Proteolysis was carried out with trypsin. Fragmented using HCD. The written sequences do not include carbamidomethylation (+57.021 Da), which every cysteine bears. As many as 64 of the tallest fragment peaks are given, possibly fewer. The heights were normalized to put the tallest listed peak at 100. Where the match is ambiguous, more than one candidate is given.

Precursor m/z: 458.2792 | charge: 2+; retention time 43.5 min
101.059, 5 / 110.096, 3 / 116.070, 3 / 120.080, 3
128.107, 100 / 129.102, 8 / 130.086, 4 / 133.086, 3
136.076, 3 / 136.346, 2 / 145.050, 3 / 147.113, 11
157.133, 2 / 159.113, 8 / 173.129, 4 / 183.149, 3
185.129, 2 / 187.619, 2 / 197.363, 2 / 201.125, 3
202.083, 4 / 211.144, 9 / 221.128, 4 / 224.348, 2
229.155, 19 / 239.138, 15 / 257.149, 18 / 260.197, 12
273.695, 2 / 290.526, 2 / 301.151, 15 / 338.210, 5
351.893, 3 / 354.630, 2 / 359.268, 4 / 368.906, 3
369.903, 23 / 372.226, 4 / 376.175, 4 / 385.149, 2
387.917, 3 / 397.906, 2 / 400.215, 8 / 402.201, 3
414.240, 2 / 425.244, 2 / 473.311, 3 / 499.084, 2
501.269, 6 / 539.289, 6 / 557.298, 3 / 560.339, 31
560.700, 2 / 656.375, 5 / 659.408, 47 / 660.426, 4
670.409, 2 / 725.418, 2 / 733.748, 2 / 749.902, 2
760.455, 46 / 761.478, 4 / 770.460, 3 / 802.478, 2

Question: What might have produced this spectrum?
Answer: [Acetyl]-LTVSNVLK - 0.99

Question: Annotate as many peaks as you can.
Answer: [(147.113, "y(1)"), (260.197, "y(2)"), (359.268, "y(3)"), (473.311, "y(4)"), (560.339, "y(5)"), (659.408, "y(6)"), (760.455, "y(7)"), (257.149, "b(2)"), (557.298, "b(5)"), (129.102, "y(1)-H2O"), (130.086, "y(1)-NH3"), (239.138, "b(2)-H2O"), (338.210, "b(3)-H2O"), (425.244, "b(4)-H2O"), (539.289, "b(5)-H2O"), (128.107, "a(1)"), (229.155, "a(2)"), (173.129, "int TV-CO"), (201.125, "int TV"), (202.083, "int SN"), (301.151, "int VSN"), (402.201, "int TVSN")]

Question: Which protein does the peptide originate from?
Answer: Transferrin receptor protein 1 (TFRC, P02786), residues 375 to 382.

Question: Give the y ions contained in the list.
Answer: y1, y2, y3, y4, y5, y6 and y7.

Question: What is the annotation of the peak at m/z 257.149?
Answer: Ion b(2) is the peak at m/z 257.149: the first 2 residues (LT), charge 1+.